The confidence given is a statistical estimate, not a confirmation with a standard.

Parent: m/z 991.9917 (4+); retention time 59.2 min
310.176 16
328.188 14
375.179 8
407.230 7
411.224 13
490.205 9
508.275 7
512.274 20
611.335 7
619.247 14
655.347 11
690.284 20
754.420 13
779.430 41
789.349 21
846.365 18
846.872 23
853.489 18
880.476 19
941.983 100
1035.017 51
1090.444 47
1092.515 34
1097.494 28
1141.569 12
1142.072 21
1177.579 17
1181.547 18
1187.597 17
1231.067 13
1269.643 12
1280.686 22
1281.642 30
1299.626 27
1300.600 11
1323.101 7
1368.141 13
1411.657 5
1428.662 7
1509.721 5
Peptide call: VEVLNHNGETTSFYNEVEKHKENNEGIVVFTYPK
Probability correct: 0.60
Precursor neutral mass: 3963.938 Da
Peak assignments:
310.176 16 b3-H2O
328.188 14 b3
375.179 8 ?
407.230 7 y3
411.224 13 ?
490.205 9 ?
508.275 7 y4
512.274 20 ?
611.335 7 ?
619.247 14 ?
655.347 11 y5
690.284 20 ?
754.420 13 y6
779.430 41 ?
789.349 21 ?
846.365 18 ?
846.872 23 ?
853.489 18 y7
880.476 19 ?
941.983 100 ?
1035.017 51 ?
1090.444 47 ?
1092.515 34 ?
1097.494 28 ?
1141.569 12 ?
1142.072 21 ?
1177.579 17 ?
1181.547 18 ?
1187.597 17 y20²⁺
1231.067 13 ?
1269.643 12 ?
1280.686 22 ?
1281.642 30 ?
1299.626 27 ?
1300.600 11 ?
1323.101 7 ?
1368.141 13 ?
1411.657 5 b13-NH3
1428.662 7 b13
1509.721 5 ?

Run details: Organism: Plasmodium falciparum 3D7. The sample: strain: 3D7. Proteolysis was carried out with trypsin. Instrument: Q Exactive HF-X (fragmentation by HCD).